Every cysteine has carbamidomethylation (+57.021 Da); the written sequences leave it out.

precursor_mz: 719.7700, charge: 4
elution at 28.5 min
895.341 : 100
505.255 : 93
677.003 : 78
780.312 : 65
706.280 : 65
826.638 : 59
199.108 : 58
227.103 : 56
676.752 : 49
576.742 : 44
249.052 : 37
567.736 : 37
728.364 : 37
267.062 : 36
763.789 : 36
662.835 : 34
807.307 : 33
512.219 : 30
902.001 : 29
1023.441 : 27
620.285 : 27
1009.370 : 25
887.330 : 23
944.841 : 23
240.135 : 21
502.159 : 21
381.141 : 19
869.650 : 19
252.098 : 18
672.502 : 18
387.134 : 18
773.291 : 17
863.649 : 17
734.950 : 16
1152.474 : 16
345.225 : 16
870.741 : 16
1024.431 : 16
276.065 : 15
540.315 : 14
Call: GNPECDGKEDCSDGSDEKDCDCGLR with an M+1 precursor
Match confidence: good, 85%
Lower-ranked matches: none found
Precursor neutral mass: 2875.051 Da (M+1 peak) | Order not fixed by the main ion series: G1-N2, G7-K8, G14-D16, G23-R25
Fragment assignments: y(7) at 895.341 | y(4) at 505.255 | y(23)^4+i at 677.003 | y(6) at 780.312 | y(12)^2 at 706.280 | y(21)^3 at 826.638 | internal PE-CO at 199.108 | internal PE at 227.103 | y(23)^4 at 676.752 | y(9)^2 at 576.742 | y(9)-H2O^2 at 567.736 | y(13)^2 at 763.789 | y(14)^2 at 807.307 | y(8)^2 at 512.219 | y(23)^3 at 902.001 | y(8) at 1023.441 | y(5) at 620.285 | y(17)^2 at 1009.370 | y(15)^2 at 887.330 | y(16)^2 at 944.841 | internal PECD at 502.159 | b(4)-NH3 at 381.141 | y(22)^3 at 869.650 | b(3)-NH3 at 252.098 | internal PEC at 387.134 | y(20)^3 at 773.291 | y(19)^3 at 734.950 | y(9) at 1152.474 | y(3) at 345.225 | internal CD at 276.065

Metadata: Species of origin: Homo sapiens. Conditions of this sample: material: colon mucosa biopsy (sigmoid); clinical group: healthy control; method: nanoLC C18, Q Exactive Plus, positive DDA, label-free. Protease: trypsin. Fragmentation by HCD.